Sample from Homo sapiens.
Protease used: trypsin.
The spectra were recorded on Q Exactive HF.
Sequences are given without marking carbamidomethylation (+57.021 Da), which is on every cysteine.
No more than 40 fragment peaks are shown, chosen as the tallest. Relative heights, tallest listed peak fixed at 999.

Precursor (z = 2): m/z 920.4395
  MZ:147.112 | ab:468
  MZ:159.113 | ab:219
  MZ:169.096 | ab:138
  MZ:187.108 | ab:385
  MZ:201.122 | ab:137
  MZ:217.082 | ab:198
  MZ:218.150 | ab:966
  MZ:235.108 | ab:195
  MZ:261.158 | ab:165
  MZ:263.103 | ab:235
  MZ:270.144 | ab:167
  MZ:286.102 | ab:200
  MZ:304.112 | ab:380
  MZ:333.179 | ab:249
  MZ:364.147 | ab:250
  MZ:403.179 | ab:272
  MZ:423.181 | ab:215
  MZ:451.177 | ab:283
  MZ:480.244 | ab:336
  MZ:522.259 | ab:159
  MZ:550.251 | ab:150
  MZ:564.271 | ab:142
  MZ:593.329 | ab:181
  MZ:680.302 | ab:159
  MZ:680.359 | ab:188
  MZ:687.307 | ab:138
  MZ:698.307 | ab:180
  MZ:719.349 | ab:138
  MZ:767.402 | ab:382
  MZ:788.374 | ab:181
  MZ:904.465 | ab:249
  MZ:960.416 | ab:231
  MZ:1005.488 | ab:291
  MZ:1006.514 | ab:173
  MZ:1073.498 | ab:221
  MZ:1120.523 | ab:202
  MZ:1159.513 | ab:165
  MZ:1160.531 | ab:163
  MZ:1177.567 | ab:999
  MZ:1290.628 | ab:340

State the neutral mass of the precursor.
Multiplying (m/z − 1.00728) by 2 gives a neutral mass of 1838.864 Da.

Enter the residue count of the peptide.
Number of residues: 17.

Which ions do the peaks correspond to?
{"147.112": "y1", "159.113": "a2", "169.096": "b2-H2O", "187.108": "b2", "201.122": "y2-NH3", "217.082": "int(TD)", "218.150": "y2", "235.108": "int(DF-CO)", "261.158": "int(FL)", "263.103": "int(DF)", "270.144": "b3-H2O", "286.102": "int(STD-H2O)", "304.112": "int(STD)", "333.179": "y3", "403.179": "b4", "480.244": "y4", "522.259": "a5", "550.251": "b5", "593.329": "y5", "680.359": "y6", "719.349": "y13 2+", "767.402": "y7", "904.465": "y8", "1005.488": "y9", "1073.498": "b10", "1120.523": "y10", "1160.531": "b11", "1177.567": "y11", "1290.628": "y12"}

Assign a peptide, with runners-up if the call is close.
VSTDFLGDTHSSIFDAK
Estimated confidence: almost certain, 99%

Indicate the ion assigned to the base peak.
The ion observed at m/z 1177.567 is y11. It represents the last 11 residues (GDTHSSIFDAK), charge 1+.

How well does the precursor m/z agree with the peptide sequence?
The calculated m/z equals 920.4416; accordingly, the error equals -2.3 ppm.

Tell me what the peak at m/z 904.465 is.
m/z 904.465: y8, the last 8 residues (HSSIFDAK), charge 1+.